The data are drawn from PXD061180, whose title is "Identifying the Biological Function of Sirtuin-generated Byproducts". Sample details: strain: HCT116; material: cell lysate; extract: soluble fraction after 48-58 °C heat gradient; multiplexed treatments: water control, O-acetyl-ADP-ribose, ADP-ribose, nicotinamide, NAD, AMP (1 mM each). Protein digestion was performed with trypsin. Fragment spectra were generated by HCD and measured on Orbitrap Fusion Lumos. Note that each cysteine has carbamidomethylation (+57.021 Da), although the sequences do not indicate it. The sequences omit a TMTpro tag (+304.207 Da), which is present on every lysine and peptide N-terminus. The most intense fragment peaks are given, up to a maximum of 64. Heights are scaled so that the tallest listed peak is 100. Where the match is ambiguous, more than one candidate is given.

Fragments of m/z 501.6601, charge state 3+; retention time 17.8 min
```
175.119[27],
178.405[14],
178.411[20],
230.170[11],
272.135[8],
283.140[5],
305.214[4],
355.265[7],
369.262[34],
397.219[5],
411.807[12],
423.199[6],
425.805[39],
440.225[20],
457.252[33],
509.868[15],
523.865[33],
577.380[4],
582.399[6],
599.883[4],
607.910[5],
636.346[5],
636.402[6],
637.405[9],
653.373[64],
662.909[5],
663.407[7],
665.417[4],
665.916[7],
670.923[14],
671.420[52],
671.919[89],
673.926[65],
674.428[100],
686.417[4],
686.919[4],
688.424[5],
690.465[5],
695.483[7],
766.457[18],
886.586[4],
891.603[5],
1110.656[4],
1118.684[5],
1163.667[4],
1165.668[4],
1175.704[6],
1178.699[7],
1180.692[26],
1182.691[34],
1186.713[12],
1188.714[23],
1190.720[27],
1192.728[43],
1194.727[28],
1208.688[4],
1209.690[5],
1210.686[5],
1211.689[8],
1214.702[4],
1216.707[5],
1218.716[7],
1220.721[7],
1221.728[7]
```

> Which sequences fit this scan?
{"KIPVPANR": 0.99}

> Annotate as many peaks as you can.
y1 +R at 175.12 | y4 +PAN at 457.25 | y6 +PV at 653.37 | y7 +I at 766.46 | b1^2+ +K at 369.26 | b2^2+ +I at 425.81 | b4^2+ +PV at 523.87 | b6^2+ +PA at 607.91 | y2-17 at 272.14 | y4-17 at 440.23 | y6-17 at 636.35 | int. PAN at 283.14 | intact tag at 305.21

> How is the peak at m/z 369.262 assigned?
What appears at m/z 369.262 is b1^2+, namely the first residue (K), charge 2+.

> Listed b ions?
b1, b2, b4 and b6.

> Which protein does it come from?
RNA-binding protein PNO1 (PNO1, Q9NRX1), residues 77 to 84.